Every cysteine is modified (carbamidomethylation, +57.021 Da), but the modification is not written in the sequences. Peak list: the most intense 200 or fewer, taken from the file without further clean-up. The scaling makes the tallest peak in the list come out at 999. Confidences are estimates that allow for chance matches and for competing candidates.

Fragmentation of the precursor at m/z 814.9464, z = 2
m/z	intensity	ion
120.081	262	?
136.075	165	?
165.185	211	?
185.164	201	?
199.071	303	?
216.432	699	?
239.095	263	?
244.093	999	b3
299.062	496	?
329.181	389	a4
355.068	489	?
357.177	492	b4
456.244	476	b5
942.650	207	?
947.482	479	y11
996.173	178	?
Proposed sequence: N(deam)GAIVIIGGGDTATVAAK
Assignment confidence: 0.60
Not ruled out: something unlisted (confidence 0.40)
Measured neutral mass: 1627.878 Da

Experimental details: Organism: Aspergillus fumigatus CEA10. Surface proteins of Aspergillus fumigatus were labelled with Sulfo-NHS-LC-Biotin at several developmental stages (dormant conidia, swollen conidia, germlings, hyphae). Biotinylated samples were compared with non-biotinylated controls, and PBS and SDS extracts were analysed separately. Sample conditions: strain: CEA10; extract: SDS buffer extract. The digesting enzyme was trypsin. Instrument: Q Exactive HF.